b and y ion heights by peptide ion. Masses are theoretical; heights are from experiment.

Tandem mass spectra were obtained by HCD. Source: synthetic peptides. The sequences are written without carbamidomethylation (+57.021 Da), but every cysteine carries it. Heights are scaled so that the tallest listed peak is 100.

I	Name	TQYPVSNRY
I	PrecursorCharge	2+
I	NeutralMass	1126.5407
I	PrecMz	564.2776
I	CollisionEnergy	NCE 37
[182.081]=1 = y1
[230.114]=69 = b2
[338.182]=1 = y2
[368.193]=11 = y6²⁺
[393.177]=4 = b3
[449.725]=1 = y7²⁺
[452.225]=2 = y3
[539.257]=15 = y4
[638.326]=12 = y5
[676.330]=1 = b6
[735.378]=100 = y6
[898.442]=42 = y7
[1026.500]=1 = y8

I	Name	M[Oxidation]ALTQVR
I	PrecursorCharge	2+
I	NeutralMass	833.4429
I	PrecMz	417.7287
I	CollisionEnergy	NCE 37
[175.119]=73 = y1
[219.080]=25 = b2
[274.187]=20 = y2
[332.164]=9 = b3
[402.246]=24 = y3
[503.294]=100 = y4
[616.378]=58 = y5
[687.415]=27 = y6

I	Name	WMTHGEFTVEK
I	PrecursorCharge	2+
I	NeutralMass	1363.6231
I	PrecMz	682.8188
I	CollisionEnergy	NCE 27
[147.113]=40 = y1
[276.155]=31 = y2
[318.127]=21 = b2
[375.224]=7 = y3
[405.206]=56 = y7²⁺
[419.175]=10 = b3
[473.735]=45 = y8²⁺
[524.259]=100 = y9²⁺
[556.234]=20 = b4
[589.779]=44 = y10²⁺
[623.340]=24 = y5
[809.404]=67 = y7
[946.463]=55 = y8
[1047.510]=93 = y9
[1089.482]=29 = b9
[1178.551]=29 = y10
[1218.525]=27 = b10

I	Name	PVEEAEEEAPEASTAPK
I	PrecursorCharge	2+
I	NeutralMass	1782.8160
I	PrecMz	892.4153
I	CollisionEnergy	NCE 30
[147.113]=5 = y1
[197.128]=66 = b2
[244.166]=58 = y2
[315.203]=16 = y3
[326.171]=89 = b3
[416.250]=8 = y4
[455.214]=64 = b4
[503.282]=16 = y5
[526.251]=39 = b5
[574.320]=18 = y6
[655.293]=35 = b6
[665.312]=5 = y13²⁺
[784.336]=27 = b7
[800.415]=100 = y8
[871.452]=56 = y9
[913.379]=23 = b8
[984.416]=34 = b9
[1000.495]=50 = y10
[1129.537]=47 = y11
[1258.580]=55 = y12
[1329.617]=49 = y13
[1458.659]=30 = y14
[1587.702]=31 = y15

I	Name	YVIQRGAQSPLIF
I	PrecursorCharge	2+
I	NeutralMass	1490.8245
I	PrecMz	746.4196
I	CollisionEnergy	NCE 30
[166.086]=12 = y1
[263.139]=35 = b2
[279.170]=47 = y2
[376.223]=5 = b3
[392.254]=1 = y3
[458.754]=6 = b8²⁺
[489.307]=22 = y4
[502.270]=36 = b9²⁺
[504.282]=2 = b4
[550.796]=57 = b10²⁺
[558.812]=1 = y10²⁺
[576.339]=6 = y5
[607.338]=29 = b11²⁺
[660.383]=10 = b5
[663.880]=3 = b12²⁺
[704.398]=1 = y6
[717.404]=3 = b6
[788.441]=13 = b7
[916.500]=42 = b8
[988.557]=4 = y9
[1003.532]=71 = b9
[1100.585]=2 = b10
[1116.616]=7 = y10
[1213.669]=100 = b11
[1229.700]=10 = y11
[1326.753]=5 = b12
[1328.769]=1 = y12

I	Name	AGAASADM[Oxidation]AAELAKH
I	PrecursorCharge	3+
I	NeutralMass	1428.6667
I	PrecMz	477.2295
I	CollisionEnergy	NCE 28
[129.066]=58 = b2
[156.077]=50 = y1
[200.103]=67 = b3
[234.650]=1 = y4²⁺
[271.140]=13 = b4
[284.172]=10 = y2
[299.171]=1 = y5²⁺
[334.690]=2 = y6²⁺
[355.209]=10 = y3
[358.172]=4 = b5
[370.208]=1 = y7²⁺
[429.209]=2 = b6
[443.726]=10 = y8²⁺
[468.293]=9 = y4
[501.240]=22 = y9²⁺
[536.758]=32 = y10²⁺
[544.236]=2 = b7
[580.274]=100 = y11²⁺
[597.336]=10 = y5
[615.793]=63 = y12²⁺
[651.311]=23 = y13²⁺
[668.373]=9 = y6
[679.822]=31 = y14²⁺
[691.272]=2 = b8
[739.410]=7 = y7
[762.309]=1 = b9
[833.346]=1 = b10
[886.445]=3 = y8
[962.388]=1 = b11
[1001.472]=4 = y9
[1072.509]=2 = y10
[1075.472]=1 = b12
[1159.541]=1 = y11

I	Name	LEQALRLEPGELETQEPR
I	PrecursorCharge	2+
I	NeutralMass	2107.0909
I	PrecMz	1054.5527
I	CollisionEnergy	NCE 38
[175.119]=17 = y1
[243.134]=12 = b2
[272.172]=100 = y2
[371.193]=16 = b3
[401.214]=2 = y3
[442.230]=15 = b4
[529.273]=5 = y4
[555.314]=4 = b5
[578.286]=1 = y10²⁺
[618.833]=4 = b11²⁺
[630.321]=23 = y5
[711.415]=15 = b6
[759.363]=4 = y6
[777.400]=2 = y13²⁺
[824.499]=4 = b7
[833.942]=4 = y14²⁺
[869.460]=3 = y15²⁺
[872.447]=15 = y7
[933.489]=23 = y16²⁺
[953.541]=42 = b8
[1058.511]=5 = y9
[1107.616]=4 = b10
[1155.564]=64 = y10
[1236.658]=19 = b11
[1284.607]=12 = y11
[1349.742]=5 = b12
[1397.691]=14 = y12
[1478.785]=10 = b13
[1836.934]=7 = b16

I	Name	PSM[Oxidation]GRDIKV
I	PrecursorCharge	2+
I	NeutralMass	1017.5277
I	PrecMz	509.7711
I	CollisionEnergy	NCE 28
[118.086]=10 = y1
[185.092]=13 = b2
[246.181]=18 = y2
[330.642]=10 = b6²⁺
[359.265]=25 = y3
[387.184]=8 = b7²⁺
[417.729]=5 = y7²⁺
[451.232]=100 = b8²⁺
[461.245]=12 = y8²⁺
[660.277]=48 = b6
[687.415]=6 = y6
[773.361]=21 = b7
[834.450]=8 = y7
[901.456]=8 = b8
[921.482]=25 = y8

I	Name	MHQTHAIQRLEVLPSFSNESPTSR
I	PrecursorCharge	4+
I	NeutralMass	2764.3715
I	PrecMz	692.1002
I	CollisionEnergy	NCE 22
[175.119]=2 = y1
[230.629]=20 = y4²⁺
[262.151]=3 = y2
[269.107]=5 = b2
[274.145]=8 = y5²⁺
[338.667]=3 = y6²⁺
[363.199]=4 = y3
[395.688]=11 = y7²⁺
[397.165]=2 = b3
[410.200]=2 = b7²⁺
[439.204]=18 = y8²⁺
[449.231]=1 = b11³⁺
[460.251]=98 = y4
[482.254]=3 = b12³⁺
[512.738]=9 = y9²⁺
[519.949]=13 = b13³⁺
[547.283]=100 = y5
[552.300]=4 = b14³⁺
[581.310]=13 = b15³⁺
[604.781]=18 = y11²⁺
[630.333]=3 = b16³⁺
[659.344]=20 = b17³⁺
[661.323]=2 = y12²⁺
[673.343]=7 = b11²⁺
[676.326]=41 = y6
[697.358]=9 = b18³⁺
[722.878]=29 = b12²⁺
[740.372]=47 = b19³⁺
[769.383]=10 = b20³⁺
[779.420]=93 = b13²⁺
[790.369]=28 = y7
[827.946]=2 = b14²⁺
[871.462]=39 = b15²⁺
[877.401]=22 = y8
[944.996]=26 = b16²⁺
[988.512]=17 = b17²⁺
[1045.534]=8 = b18²⁺
[1110.055]=3 = b19²⁺
[1153.571]=3 = b20²⁺
[1208.554]=2 = y11

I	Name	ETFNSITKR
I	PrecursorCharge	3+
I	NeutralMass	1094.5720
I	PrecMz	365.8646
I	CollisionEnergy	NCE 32
[175.119]=61 = y1
[202.634]=4 = y3²⁺
[259.176]=5 = y4²⁺
[302.692]=19 = y5²⁺
[303.214]=14 = y2
[359.714]=23 = y6²⁺
[404.262]=100 = y3
[433.248]=11 = y7²⁺
[517.346]=32 = y4
[604.378]=66 = y5
[718.421]=36 = y6
[865.489]=1 = y7

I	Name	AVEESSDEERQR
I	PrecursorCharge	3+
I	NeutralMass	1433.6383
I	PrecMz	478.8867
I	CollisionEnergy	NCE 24
[171.113]=14 = b2
[300.155]=1 = b3
[359.186]=1 = y5²⁺
[416.699]=2 = y6²⁺
[460.215]=3 = y7²⁺
[503.731]=14 = y8²⁺
[568.252]=17 = y9²⁺
[632.774]=100 = y10²⁺
[682.308]=5 = y11²⁺

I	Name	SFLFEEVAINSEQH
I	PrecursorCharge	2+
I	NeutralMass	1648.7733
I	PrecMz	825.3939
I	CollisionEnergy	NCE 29
[156.077]=19 = y1
[235.108]=100 = b2
[284.135]=14 = y2
[348.192]=68 = b3
[399.691]=1 = y7²⁺
[413.178]=9 = y3
[495.260]=11 = b4
[500.210]=25 = y4
[614.253]=61 = y5
[624.303]=8 = b5
[651.802]=2 = y11²⁺
[727.337]=48 = y6
[753.345]=13 = b6
[798.374]=84 = y7
[852.414]=7 = b7
[897.442]=40 = y8
[923.451]=6 = b8
[1026.485]=34 = y9
[1036.535]=1 = b9
[1155.528]=36 = y10
[1237.610]=1 = b11
[1302.596]=32 = y11
[1415.680]=6 = y12
[1494.711]=1 = b13

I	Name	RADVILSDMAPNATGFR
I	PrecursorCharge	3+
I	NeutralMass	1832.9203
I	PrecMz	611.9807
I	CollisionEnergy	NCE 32
[175.119]=5 = y1
[278.166]=2 = b5²⁺
[322.187]=1 = y2
[333.172]=1 = y6²⁺
[334.708]=10 = b6²⁺
[343.172]=4 = b3
[378.224]=2 = b7²⁺
[379.209]=7 = y3
[381.698]=36 = y7²⁺
[417.217]=2 = y8²⁺
[435.738]=2 = b8²⁺
[442.241]=9 = b4
[480.257]=9 = y4
[536.776]=1 = b10²⁺
[551.294]=12 = y5
[555.325]=38 = b5
[665.337]=18 = y6
[668.409]=11 = b6
[677.843]=1 = b13²⁺
[755.441]=3 = b7
[762.389]=100 = y7
[833.426]=16 = y8
[870.468]=74 = b8
[964.467]=5 = y9
[1001.508]=17 = b9
[1072.546]=16 = b10
[1079.494]=2 = y10
[1166.526]=3 = y11
[1279.610]=1 = y12